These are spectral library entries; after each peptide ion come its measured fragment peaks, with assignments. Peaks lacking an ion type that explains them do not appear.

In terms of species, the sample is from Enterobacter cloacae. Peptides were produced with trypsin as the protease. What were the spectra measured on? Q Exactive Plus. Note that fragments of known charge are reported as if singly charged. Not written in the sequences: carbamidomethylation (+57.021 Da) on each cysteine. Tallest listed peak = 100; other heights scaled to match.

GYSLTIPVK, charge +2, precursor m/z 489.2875
(70.066,28.5) [imm. P] (72.082,36.2) [imm. V] (74.061,7.6) [imm. T] (84.082,16.4) [imm. K-NH3] (86.097,100.0) [imm. L/I]
(129.103,27.1) [y1-H2O] (130.087,12.4) [y1-NH3] (136.076,53.4) [imm. Y] (147.113,27.9) [y1] (169.134,5.9) [internal PV-CO]
(173.129,9.8) [internal SL-CO] (183.113,2.9) [internal SL-H2O] (183.150,2.8) [internal IP-CO] (187.145,23.4) [internal LT-CO] (193.098,69.6) [a2]
(197.129,12.9) [internal PV] (201.124,28.9) [internal SL] (211.145,3.2) [internal IP] (215.140,12.6) [internal LT] (221.092,14.9) [b2]
(246.182,3.8) [y2] (284.162,7.0) [internal SLT-H2O] (290.115,5.7) [b3-H2O] (302.172,8.1) [internal SLT] (308.125,7.4) [b3]
(343.235,56.2) [y3] (456.320,6.1) [y4] (557.367,12.0) [y5] (670.450,7.0) [y6] (739.473,7.3) [y7-H2O]
(757.483,28.1) [y7]
Confidence: secure, 99%

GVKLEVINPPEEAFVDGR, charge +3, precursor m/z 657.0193
(175.119,24.2) [y1] (191.118,8.4) [internal AF-CO] (201.124,11.9) [internal EV-CO] (219.113,6.9) [internal AF] (228.135,5.2) [internal IN]
(229.118,5.1) [internal EV] (232.141,27.7) [y2] (297.156,7.8) [y5++] (342.205,5.9) [internal LEV] (347.170,5.0) [y3]
(527.323,6.1) [b5] (593.305,15.6) [y5] (626.391,23.7) [b6] (664.343,19.7) [y6] (739.474,9.2) [b7]
(793.385,20.6) [y7] (853.519,12.5) [b8] (922.432,14.7) [y8] (1019.482,80.1) [y9] (1116.535,100.0) [y10]
Confidence: secure, 99%

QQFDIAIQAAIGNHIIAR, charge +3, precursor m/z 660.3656
(157.134,12.1) [internal IA-CO] (175.119,26.7) [y1] (185.129,11.9) [internal IA] (239.115,10.4) [b2-H2O] (240.098,40.0) [b2-NH3]
(242.151,12.8) [internal IQ] (246.157,13.2) [y2] (257.125,8.9) [b2] (263.103,13.1) [internal FD] (300.155,11.8) [internal DIA]
(313.187,14.7) [internal AIQ] (359.240,11.9) [y3] (384.226,12.9) [internal AIQA] (387.167,11.5) [b3-NH3] (472.328,10.3) [y4]
(502.195,34.1) [b4-NH3] (609.388,9.0) [y5] (685.329,50.1) [b6-H2O] (703.348,8.8) [b6] (723.432,16.7) [y6]
(780.450,100.0) [y7] (798.414,18.9) [b7-H2O] (893.533,74.8) [y8] (964.573,68.8) [y9] (997.513,16.0) [b9-H2O]
(1035.609,94.9) [y10] (1068.556,10.8) [b10-H2O] (1146.646,64.3) [y11-NH3] (1163.662,51.6) [y11] (1276.752,23.7) [y12]
(1347.788,22.7) [y13] (1575.891,11.8) [y15]
Confidence: secure, 99%

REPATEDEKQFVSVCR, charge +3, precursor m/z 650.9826
(158.093,3.8) [y1-NH3] (175.119,17.1) [y1] (286.152,10.5) [b2] (318.124,4.5) [y2-NH3] (335.152,7.6) [y2]
(434.221,4.6) [y3] (454.242,8.4) [b4] (512.273,5.2) [y8++] (521.252,40.6) [y4] (537.276,10.7) [b5-H2O]
(555.294,4.7) [b5] (620.320,48.7) [y5] (684.339,15.0) [b6] (767.389,100.0) [y6] (799.361,73.6) [b7]
(877.437,11.6) [y7-H2O] (878.427,13.6) [y7-NH3] (895.448,67.3) [y7] (900.409,13.8) [a8] (928.404,60.9) [b8]
(1023.547,4.4) [y8] (1056.502,34.2) [b9] (1152.588,8.2) [y9] (1166.547,37.4) [b10-H2O] (1184.557,32.6) [b10]
(1331.630,13.2) [b11]
Confidence: secure, 99%

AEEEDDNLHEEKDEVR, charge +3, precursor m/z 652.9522
(173.093,55.7) [a2] (175.119,20.6) [y1] (201.087,49.7) [b2] (241.083,4.0) [internal EE-H2O] (259.093,7.3) [internal EE]
(274.188,23.0) [y2] (403.232,9.7) [y3] (518.261,7.5) [y4] (577.799,6.5) [y9++] (692.340,9.1) [y11++]
(775.398,15.1) [y6] (805.362,12.8) [y13-H2O++] (904.440,21.8) [y7] (1041.502,55.6) [y8] (1498.691,47.7) [y12]
(1627.730,53.3) [y13] (1738.753,51.9) [y14-H2O] (1756.773,100.0) [y14]
Confidence: secure, 99%